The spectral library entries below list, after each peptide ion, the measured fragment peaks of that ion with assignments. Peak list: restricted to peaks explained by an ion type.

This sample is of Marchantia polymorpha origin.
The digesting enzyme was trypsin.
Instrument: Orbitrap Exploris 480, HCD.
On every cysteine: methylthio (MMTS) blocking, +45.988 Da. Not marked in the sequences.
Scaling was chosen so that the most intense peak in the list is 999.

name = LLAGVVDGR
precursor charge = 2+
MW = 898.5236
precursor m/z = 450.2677
# MZ,Abund,ion
129.102,81,internal-GV-CO
157.097,56,internal-GV
157.133,36,internal-LA-CO
158.092,31,y1-NH3
175.119,63,y1
185.128,29,internal-LA
199.180,632,a2
215.113,18,y2-NH3
227.175,247,b2
228.134,122,internal-AGV
232.140,401,y2
242.150,24,internal-LAG
298.212,13,b3
327.202,15,internal-AGVV
330.140,28,y3-NH3
341.217,11,internal-LAGV
347.167,54,y3
355.233,12,b4
429.208,21,y4-NH3
446.235,126,y4
545.303,61,y5
602.324,327,y6
655.353,14,y7-H2O
656.336,20,y7-NH3
673.362,999,y7
786.445,119,y8
Confidence: confident

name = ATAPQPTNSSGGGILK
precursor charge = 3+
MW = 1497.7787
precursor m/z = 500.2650
# MZ,Abund,ion
129.102,110,y1-H2O
130.086,76,y1-NH3
141.102,49,internal-AP-CO
145.097,298,a2
147.113,195,y1
155.081,529,b2-H2O
169.097,42,internal-AP
171.112,133,internal-GI
173.092,248,b2
181.097,113,internal-PT-H2O
199.107,99,internal-PT
202.082,37,internal-NS
226.118,999,b3-H2O
259.103,34,internal-SGGG
260.196,179,y2
285.155,86,internal-GGGI
295.139,54,internal-PTN-H2O
297.155,112,internal-APQ
313.150,83,internal-PTN
373.282,37,y3
400.181,44,internal-PTNS
424.217,56,internal-PQPT
430.300,43,y4
451.229,64,b5-H2O
469.239,70,b5
487.323,90,y5
506.774,32,y11-H2O²⁺
507.269,43,y11-NH3²⁺
515.778,62,y11²⁺
544.344,379,y6
570.804,37,y12-H2O²⁺
619.827,27,y13-NH3²⁺
625.291,27,internal-PQPTNS
631.376,280,y7
718.408,232,y8
814.439,39,y9-H2O
815.424,61,y9-NH3
832.451,277,y9
916.473,45,y10-NH3
933.500,107,y10
1012.540,140,y11-H2O
1030.550,237,y11
Confidence: confident

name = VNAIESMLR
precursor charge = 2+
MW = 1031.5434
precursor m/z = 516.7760
# MZ,Abund,ion
158.092,190,y1-NH3
175.119,320,y1
186.087,128,internal-NA
186.123,119,a2
197.092,169,b2-NH3
214.118,663,b2
243.134,82,internal-IE
271.176,128,y2-NH3
285.155,425,b3
288.203,137,y2
299.171,138,internal-NAI
402.217,70,y3-NH3
506.275,476,y4
617.305,121,y5-H2O
635.317,999,y5
748.401,621,y6
819.438,866,y7
933.480,375,y8
Confidence: confident

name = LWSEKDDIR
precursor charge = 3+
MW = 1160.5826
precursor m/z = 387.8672
# MZ,Abund,ion
158.092,20,y1-NH3
159.091,527,W immonium
175.119,169,y1
189.087,186,internal-SE-CO
217.081,66,internal-SE
240.134,56,internal-EK-H2O
246.123,21,internal-WS-CO
256.107,16,internal-WS-H2O
258.143,13,internal-EK
271.176,43,y2-NH3
272.175,159,a2
274.119,23,internal-WS
288.203,999,y2
300.170,32,b2
315.166,60,y5-NH3²⁺
323.679,107,y5²⁺
359.156,56,internal-KDD
379.195,98,y6-H2O²⁺
403.229,140,y3
422.710,15,y7-H2O²⁺
431.716,178,y7²⁺
460.202,18,internal-SEKD
516.242,50,b4
518.256,265,y4
524.756,83,y8²⁺
629.325,19,y5-NH3
646.351,275,y5
757.384,17,y6-H2O
775.394,119,y6
862.426,249,y7
Confidence: confident

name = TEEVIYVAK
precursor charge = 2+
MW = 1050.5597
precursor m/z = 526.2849
# MZ,Abund,ion
129.102,118,y1-H2O
130.086,64,y1-NH3
136.075,95,Y immonium
147.113,115,y1
200.139,33,y2-H2O
201.123,90,y2-NH3
203.102,999,a2
213.086,60,b2-H2O
213.159,68,internal-VI
218.150,245,y2
229.118,123,internal-EV
231.097,475,b2
235.144,46,internal-YV-CO
241.082,29,internal-EE-H2O
249.160,40,internal-IY-CO
259.092,33,internal-EE
263.139,43,internal-YV
277.154,103,internal-IY
317.218,193,y3
324.190,50,internal-EVI-H2O
342.130,40,b3-H2O
342.202,187,internal-EVI
358.160,32,internal-EEV
360.140,157,b3
376.222,159,internal-VIY
447.258,26,internal-IYVA
459.209,41,b4
475.291,26,internal-VIYV
480.281,286,y4
505.265,133,internal-EVIY
593.364,241,y5
692.432,177,y6
803.466,47,y7-H2O
821.475,321,y7
950.517,41,y8
Confidence: confident

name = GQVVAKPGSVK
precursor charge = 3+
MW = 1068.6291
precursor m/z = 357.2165
# MZ,Abund,ion
129.102,999,y1-H2O
130.086,195,y1-NH3
147.112,205,y1
158.092,59,a2
169.061,300,b2-NH3
186.087,494,b2
242.114,51,internal-PGS
244.147,115,y5²⁺
308.194,65,y6²⁺
341.181,93,internal-PGSV
343.712,81,y7²⁺
390.235,78,y4
393.247,180,y8²⁺
442.782,42,y9²⁺
469.276,89,y5-H2O
487.286,958,y5
498.297,67,y10-NH3²⁺
615.381,135,y6
686.418,445,y7
785.485,61,y8
Confidence: confident